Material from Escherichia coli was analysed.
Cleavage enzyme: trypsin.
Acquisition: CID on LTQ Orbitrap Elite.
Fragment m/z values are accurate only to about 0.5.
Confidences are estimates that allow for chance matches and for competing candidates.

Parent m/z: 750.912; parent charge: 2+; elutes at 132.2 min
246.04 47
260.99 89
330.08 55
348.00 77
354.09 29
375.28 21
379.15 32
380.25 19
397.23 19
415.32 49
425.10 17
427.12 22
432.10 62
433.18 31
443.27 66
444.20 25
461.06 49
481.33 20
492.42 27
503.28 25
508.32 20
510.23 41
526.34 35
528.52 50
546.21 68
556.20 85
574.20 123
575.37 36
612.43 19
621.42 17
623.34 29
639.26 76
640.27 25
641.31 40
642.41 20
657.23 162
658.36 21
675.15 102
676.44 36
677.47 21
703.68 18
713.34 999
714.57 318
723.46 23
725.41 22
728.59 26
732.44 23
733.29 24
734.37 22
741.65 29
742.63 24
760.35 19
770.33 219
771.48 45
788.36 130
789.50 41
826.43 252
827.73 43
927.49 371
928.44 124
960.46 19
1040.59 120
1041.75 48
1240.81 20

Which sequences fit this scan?
MESLLTLPLAGEAR
Reliability: 99%
Other contenders: none

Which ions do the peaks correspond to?
246.04  y2
260.99  b2
330.08  b3-H2O
348.00  b3
432.10  y4
461.06  b4
503.28  y5
546.21  a5
556.20  b5-H2O
574.20  b5
575.37  b5 isotope
657.23  b6-H2O
658.36  b6-H2O isotope
675.15  b6
713.34  y7
770.33  b7-H2O
771.48  b7-H2O isotope
788.36  b7
789.50  b7 isotope
826.43  y8
927.49  y9
928.44  y9 isotope
1040.59  y10
1041.75  y10 isotope

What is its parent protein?
3',5'-cyclic adenosine monophosphate phosphodiesterase CpdA (cpdA, P0AEW5), residues 1 to 14.

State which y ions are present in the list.
y2, y4, y5, y7, y8, y9 and y10.

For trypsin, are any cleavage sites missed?
None were missed.